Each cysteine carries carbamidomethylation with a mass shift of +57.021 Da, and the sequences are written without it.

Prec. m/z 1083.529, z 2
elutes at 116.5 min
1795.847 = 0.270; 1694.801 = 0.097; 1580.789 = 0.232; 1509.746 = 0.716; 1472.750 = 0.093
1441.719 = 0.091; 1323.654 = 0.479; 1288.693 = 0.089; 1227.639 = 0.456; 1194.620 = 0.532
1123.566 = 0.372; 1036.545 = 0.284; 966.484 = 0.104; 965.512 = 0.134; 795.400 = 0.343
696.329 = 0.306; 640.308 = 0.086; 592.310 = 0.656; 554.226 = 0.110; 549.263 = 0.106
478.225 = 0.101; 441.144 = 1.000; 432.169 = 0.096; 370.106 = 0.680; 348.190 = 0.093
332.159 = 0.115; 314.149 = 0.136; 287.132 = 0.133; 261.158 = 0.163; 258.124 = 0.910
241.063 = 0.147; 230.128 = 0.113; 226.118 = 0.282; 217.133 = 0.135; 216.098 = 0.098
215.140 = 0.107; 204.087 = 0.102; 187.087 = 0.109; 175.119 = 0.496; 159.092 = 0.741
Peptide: AWITNAWEASAAVVFASTDR - strong
Elemental formula: C98H144N26O30 | Calculated mass: 2165.0542 Da | Share of listed intensity explained: 58% | Bonds covered: 15 of 19 | Residues the ladder does not order: A1-W2, A12-V13, S17-D19
Assigned peaks: immonium W at 159.092 | y1 at 175.119 | int IT at 215.140 | int TN at 216.098 | a2 at 230.128 | b2 at 258.124 | y4 at 478.225 | y5 at 549.263 | b6-17 at 640.308 | y6 at 696.329 | y7 at 795.400 | y9 at 965.512 | y10 at 1036.545 | y11 at 1123.566 | y12 at 1194.620 | y13 at 1323.654 | y14 at 1509.746 | y15 at 1580.789 | y16 at 1694.801 | y17 at 1795.847

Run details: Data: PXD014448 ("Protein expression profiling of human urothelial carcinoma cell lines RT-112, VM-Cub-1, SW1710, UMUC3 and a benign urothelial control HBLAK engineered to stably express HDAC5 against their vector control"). The analysed material came from Homo sapiens. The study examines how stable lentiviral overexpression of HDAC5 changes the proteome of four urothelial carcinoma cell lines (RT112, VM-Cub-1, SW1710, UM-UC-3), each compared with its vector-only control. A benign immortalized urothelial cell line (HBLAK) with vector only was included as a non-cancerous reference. The sample: strain: SW1710; material: cultured cells; genotype: empty vector control; health: urothelial carcinoma; medium: DMEM GlutaMAX with 10% fetal calf serum. Peptides were produced with trypsin as the protease. Acquisition details: instrument Q Exactive, fragmentation HCD.